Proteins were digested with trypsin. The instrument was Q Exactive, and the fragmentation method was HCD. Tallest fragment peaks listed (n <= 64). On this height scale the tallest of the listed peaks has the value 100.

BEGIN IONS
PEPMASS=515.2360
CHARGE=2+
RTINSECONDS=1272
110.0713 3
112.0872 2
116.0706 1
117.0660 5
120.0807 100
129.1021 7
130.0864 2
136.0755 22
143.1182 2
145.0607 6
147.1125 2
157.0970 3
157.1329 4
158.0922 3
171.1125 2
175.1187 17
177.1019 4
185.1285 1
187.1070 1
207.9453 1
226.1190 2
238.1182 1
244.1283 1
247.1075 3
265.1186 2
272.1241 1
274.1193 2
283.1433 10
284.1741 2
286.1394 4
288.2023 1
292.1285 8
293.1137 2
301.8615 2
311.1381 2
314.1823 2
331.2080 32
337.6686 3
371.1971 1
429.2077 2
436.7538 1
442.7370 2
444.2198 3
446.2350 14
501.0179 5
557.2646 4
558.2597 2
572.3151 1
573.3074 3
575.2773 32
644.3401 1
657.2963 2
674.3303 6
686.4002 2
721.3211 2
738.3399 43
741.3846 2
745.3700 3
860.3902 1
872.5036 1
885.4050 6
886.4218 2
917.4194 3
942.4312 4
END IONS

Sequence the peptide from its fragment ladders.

Precursor (2+) at m/z 515.2360: neutral mass 1028.457 Da.

We read the y series from the C-terminus, starting from water plus a proton (19.018):
y1 175.1187: +156.1009 = R
y? 331.2080: +156.0893 = maybe R, or G + V; order not shown
y? 446.2350: +115.0270 = D
y? 575.2773: +129.0423 = E
y? 738.3399: +163.0626 = Y
y? 885.4050: +147.0651 = F
y? 942.4312: +57.0262 = G
Whole peptide (MH+) minus the last y ion: 87.03 = S

b ladder, read from the N-terminal end, beginning with a proton (1.007):
b2 145.0607: +144.0534 = maybe G + S; order not shown
b3 292.1285: +147.0678 = F

Together the steps give SGFYED(156.0893 Da)R, with each open stretch written as its mass.

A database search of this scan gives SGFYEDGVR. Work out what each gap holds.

Gap 156.0893 -> GV (156.090)
Its calculated mass is 1028.456 Da, and the precursor gives 1028.457.

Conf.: near certain, 99%
Annotated peaks:
m/z 112.09: R-NH3 immonium
m/z 117.07: a2
m/z 120.08: F immonium
m/z 129.10: int(GV-CO)
m/z 136.08: Y immonium
m/z 145.06: b2
m/z 157.10: int(GV)
m/z 158.09: y1-NH3
m/z 175.12: y1
m/z 265.12: int(YE-CO)
m/z 272.12: int(DGV)
m/z 274.12: b3-H2O
m/z 283.14: int(FY-CO)
m/z 292.13: b3
m/z 293.11: int(YE)
m/z 311.14: int(FY)
m/z 314.18: y3-NH3
m/z 331.21: y3
m/z 429.21: y4-NH3
m/z 446.24: y4
m/z 557.26: y5-H2O
m/z 575.28: y5
m/z 738.34: y6
m/z 885.41: y7
m/z 942.43: y8